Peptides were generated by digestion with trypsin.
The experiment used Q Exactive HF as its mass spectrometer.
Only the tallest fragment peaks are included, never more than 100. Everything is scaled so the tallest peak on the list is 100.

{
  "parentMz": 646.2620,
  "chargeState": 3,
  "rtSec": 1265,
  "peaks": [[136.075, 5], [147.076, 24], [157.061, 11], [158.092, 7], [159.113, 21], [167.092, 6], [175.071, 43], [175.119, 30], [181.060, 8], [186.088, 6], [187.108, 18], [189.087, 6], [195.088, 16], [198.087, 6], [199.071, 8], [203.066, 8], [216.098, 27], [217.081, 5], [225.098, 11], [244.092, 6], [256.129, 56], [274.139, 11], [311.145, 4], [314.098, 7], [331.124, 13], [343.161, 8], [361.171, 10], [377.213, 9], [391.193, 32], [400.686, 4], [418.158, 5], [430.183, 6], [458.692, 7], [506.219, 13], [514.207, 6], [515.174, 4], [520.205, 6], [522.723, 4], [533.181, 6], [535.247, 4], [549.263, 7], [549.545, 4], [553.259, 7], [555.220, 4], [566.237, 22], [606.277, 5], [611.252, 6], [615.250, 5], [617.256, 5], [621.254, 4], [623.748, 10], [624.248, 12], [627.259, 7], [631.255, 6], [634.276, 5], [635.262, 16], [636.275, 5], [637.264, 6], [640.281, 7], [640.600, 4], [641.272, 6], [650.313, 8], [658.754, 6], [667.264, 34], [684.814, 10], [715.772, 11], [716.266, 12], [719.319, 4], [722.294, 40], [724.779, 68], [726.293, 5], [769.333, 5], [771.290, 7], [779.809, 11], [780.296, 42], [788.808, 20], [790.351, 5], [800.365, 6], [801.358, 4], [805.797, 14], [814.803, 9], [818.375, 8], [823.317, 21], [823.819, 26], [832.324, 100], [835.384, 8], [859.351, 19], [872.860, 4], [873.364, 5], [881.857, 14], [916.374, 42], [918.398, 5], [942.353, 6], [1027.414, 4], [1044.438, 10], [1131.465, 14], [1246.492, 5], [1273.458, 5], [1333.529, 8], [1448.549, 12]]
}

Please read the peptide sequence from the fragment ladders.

The precursor is at m/z 646.2620, its charge is 3+, and its neutral mass is 1935.764 Da.

Start at 19.018 (water plus a proton) and follow the y series from the C-terminus:
y1 175.119: +156.101 = R
y3 391.193: +216.074 = maybe D + T, or E + S; order not shown
y4 506.219: +115.026 = D
y5 635.262: +129.043 = E
y6 722.294: +87.032 = S
y7 859.351: +137.057 = H
y8 916.374: +57.023 = G
y9 1044.438: +128.064 = Q
y10 1131.465: +87.027 = S
y11 1246.492: +115.027 = D
y12 1333.529: +87.037 = S
y13 1448.549: +115.020 = D
MH+ exceeds the last y ion by 488.22, corresponding to an open gap

The b series is read from the N-terminus and starts from a proton (1.007):
b2 175.071: +174.064 = perhaps S + S
b3 274.139: +99.068 = V
b4 361.171: +87.032 = S

Between the cleavages of b 361.171 and y 1448.549, by the precursor mass: 128.06 = Q

That gives {174.064}VSQDSDSQGHSED{216.074}R; these steps do not settle the rest.

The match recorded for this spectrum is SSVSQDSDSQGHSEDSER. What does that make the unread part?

The gap of 174.064 is SS, calculated 174.064.
The gap of 216.074 is SE, calculated 216.075.
Whole peptide: calculated 1935.768 Da, measured 1935.764.

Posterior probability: 99%
Peak annotations:
832.324	y15(2+)
724.779	y13(2+)
256.129	b3-18
175.071	b2
916.374	y8
780.296	y14-17(2+)
722.294	y6
667.264	y12(2+)
391.193	y3
175.119	y1
216.098	internal SQ
823.819	y15-18(2+) iso1
147.076	a2
566.237	y10(2+)
159.113	internal SV-28
823.317	y15-18(2+)
788.808	y14(2+)
859.351	y7
187.108	internal SV
195.088	internal GH
635.262	y5
1131.465	y10
881.857	y16(2+)
506.219	y4
331.124	internal SQD
624.248	y11(2+) iso1
716.266	y13-17(2+)
1448.549	y13
157.061	b2-18
779.809	y14-18(2+)
274.139	b3
225.098	internal HS
715.772	y13-18(2+)
1044.438	y9
361.171	b4
623.748	y11(2+)
1333.529	y12
203.066	internal DS
343.161	b4-18
199.071	internal SE-18
458.692	y8(2+)
158.092	y1-17
244.092	internal QD
514.207	y9-17(2+)
186.088	internal QG
658.754	y12-17(2+)
430.183	y7(2+)
198.087	internal SQ-18
167.092	internal GH-28
189.087	internal SE-28
617.256	y5-18
1246.492	y11
217.081	internal SE
873.364	y16-18(2+) iso1
418.158	internal SQDS
872.860	y16-18(2+)
1027.414	y9-17
555.220	y15(3+)
522.723	y9(2+)